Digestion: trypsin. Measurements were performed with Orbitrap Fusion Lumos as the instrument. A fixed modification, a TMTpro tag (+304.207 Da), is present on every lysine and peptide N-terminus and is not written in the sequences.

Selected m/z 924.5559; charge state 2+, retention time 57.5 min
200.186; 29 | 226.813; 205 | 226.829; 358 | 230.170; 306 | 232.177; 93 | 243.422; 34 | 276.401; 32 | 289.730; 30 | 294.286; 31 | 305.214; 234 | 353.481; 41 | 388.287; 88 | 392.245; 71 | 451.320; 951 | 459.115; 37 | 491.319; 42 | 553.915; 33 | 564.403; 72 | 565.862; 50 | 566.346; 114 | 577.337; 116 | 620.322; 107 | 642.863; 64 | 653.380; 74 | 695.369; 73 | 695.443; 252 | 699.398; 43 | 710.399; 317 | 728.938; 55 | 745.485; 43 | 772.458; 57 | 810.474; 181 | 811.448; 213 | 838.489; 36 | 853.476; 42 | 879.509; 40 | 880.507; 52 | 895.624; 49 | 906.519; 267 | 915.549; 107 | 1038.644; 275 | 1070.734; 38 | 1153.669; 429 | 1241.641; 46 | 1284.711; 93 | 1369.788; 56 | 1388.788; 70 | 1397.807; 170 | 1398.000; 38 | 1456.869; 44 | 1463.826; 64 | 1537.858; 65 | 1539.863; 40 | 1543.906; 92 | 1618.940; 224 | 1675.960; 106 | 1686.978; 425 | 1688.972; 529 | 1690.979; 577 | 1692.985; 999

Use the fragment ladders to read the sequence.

The precursor's neutral mass is 1847.097 Da, given m/z 924.5559 and charge 2+.

y ions, from the C-terminus, starting at water plus a proton (19.018):
y1 451.320: +432.302 = K(+304.21)
y2 564.403: +113.083 = L/I
y3 695.443: +131.040 = M
y4 810.474: +115.031 = D
y? 1456.869: +646.395 = a stretch of undetermined residues
Difference between MH+ and the last y ion: 391.24 = S with the terminal +304.21

b-ion series, N-terminus onward, starting at 1.007 (a proton):
b1 392.245: +391.238 = S with the terminal +304.21
b2 491.319: +99.074 = V
b4 1038.644: +547.325 = a gap consistent with D + K(+304.21)
b5 1153.669: +115.025 = D
b6 1284.711: +131.042 = M
b7 1397.807: +113.096 = L/I
From the end of the b ladder to the whole peptide (MH+, less water): 432.29 = K(+304.21)

Reading, N- to C-terminus: SV[gap 547.325]DMLK (unresolved stretches are given as masses). L stands for leucine or isoleucine, which have the same mass.

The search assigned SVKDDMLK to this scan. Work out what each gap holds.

The gap of 547.325 is K[TMTpro]D, calculated 547.329.
Its calculated mass is 1847.101 Da, and the precursor gives 1847.097.

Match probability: 99%
Annotated peaks: 451.320: y1; 564.403: y2; 695.443: y3; 810.474: y4; 1456.869: y7; 728.938: y7++; 392.245: b1; 491.319: b2; 1038.644: b4; 1153.669: b5; 577.337: b5++; 1284.711: b6; 642.863: b6++; 1397.807: b7; 699.398: b7++; 895.624: a3; 915.549: prec-H2O++; 305.214: intact tag